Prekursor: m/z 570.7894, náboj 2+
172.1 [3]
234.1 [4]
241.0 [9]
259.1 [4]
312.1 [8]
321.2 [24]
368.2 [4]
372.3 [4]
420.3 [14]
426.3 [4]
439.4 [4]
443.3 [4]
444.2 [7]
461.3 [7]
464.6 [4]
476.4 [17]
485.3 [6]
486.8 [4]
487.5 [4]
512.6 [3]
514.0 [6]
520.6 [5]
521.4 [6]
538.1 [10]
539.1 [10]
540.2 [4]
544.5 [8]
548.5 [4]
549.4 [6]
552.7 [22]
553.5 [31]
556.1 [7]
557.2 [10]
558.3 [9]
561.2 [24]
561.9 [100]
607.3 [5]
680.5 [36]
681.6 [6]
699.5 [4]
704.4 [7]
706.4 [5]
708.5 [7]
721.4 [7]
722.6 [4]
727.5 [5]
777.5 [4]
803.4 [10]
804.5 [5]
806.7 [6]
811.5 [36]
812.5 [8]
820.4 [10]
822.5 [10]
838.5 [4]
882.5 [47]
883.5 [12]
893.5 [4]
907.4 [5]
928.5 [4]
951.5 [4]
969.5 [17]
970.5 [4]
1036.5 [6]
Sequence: NGSAMLFVSSK
Assignment confidence: very strong
PTMs: none
Formula: C49H81N13O16S
Calculated monoisotopic mass: 1139.5645 Da
Error: -0.2 ppm
Matched intensity: 65%
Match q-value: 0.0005
Measured neutral mass: 1139.564 Da
Order not fixed by the main ion series: N1-G2, L6-F7, S10-K11
Annotated peaks: 172.1 b2, 234.1 y2, 241.0 b3-H2O, 259.1 b3, 312.1 b4-H2O, 321.2 y3, 420.3 y4, 443.3 b5-H2O, 444.2 b5-NH3, 461.3 b5, 476.4 y9-H2O^2+, 485.3 y9^2+, 549.4 y5-H2O, 557.2 b6-NH3, 561.9 prec-H2O^2+, 680.5 y6, 681.6 y6 iso1, 704.4 b7-NH3, 721.4 b7, 722.6 b7 iso1, 803.4 b8-NH3, 804.5 b8-NH3 iso1, 811.5 y7, 812.5 y7 iso1, 820.4 b8, 882.5 y8, 883.5 y8 iso1, 907.4 b9, 951.5 y9-H2O, 969.5 y9, 970.5 y9 iso1

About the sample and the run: Proteolysis was carried out with trypsin. Fragmentation by CID; spectra measured on LTQ Orbitrap Velos. Low-resolution MS/MS; allow 0.5 m/z on fragment masses.